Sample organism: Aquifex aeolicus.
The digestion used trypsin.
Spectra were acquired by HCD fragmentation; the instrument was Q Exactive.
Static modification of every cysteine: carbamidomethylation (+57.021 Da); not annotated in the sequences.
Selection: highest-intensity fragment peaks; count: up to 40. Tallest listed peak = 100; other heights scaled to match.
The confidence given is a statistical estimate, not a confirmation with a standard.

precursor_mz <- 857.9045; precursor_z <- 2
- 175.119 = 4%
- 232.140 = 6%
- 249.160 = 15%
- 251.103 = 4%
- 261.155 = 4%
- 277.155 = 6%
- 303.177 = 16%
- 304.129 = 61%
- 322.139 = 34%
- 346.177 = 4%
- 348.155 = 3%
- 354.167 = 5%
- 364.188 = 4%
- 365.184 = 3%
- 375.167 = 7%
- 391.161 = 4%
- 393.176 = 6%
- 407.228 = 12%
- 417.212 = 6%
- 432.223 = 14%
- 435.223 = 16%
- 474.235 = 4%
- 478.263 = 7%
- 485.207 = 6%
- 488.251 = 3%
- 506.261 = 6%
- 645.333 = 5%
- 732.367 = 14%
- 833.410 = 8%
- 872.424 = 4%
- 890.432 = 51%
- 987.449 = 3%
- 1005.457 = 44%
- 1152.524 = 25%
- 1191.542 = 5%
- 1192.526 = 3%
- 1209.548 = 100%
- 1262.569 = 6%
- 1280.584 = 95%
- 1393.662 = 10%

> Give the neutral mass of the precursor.
The m/z less the proton mass (1.00728), all multiplied by 2, is 1713.794 Da.

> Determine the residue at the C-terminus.
It is arginine (R).

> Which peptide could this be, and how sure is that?
ASYIAGFDGTSNVEAGR, 99%

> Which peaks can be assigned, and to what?
1209.548 is y12; 1280.584 is y13; 304.129 is b3-H2O; 890.432 is y9; 1005.457 is y10; 322.139 is b3; 1152.524 is y11; 435.223 is b4; 303.177 is y3; 249.160 is internal-YI-CO; 432.223 is y4; 732.367 is y7; 407.228 is a4; 1393.662 is y14; 833.410 is y8; 478.263 is a5; 417.212 is y8^2; 277.155 is internal-YI; 232.140 is y2; 1262.569 is y13-H2O; 506.261 is b5; 645.333 is y6; 1191.542 is y12-H2O; 175.119 is y1; 251.103 is internal-SY; 364.188 is internal-SYI; 872.424 is y9-H2O; 391.161 is internal-AGFD; 346.177 is internal-SYI-H2O; 1192.526 is y12-NH3; 488.251 is b5-H2O; 987.449 is y10-H2O

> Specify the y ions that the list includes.
y1, y2, y3, y4, y6, y7, y8, y9, y10, y11, y12, y13 and y14.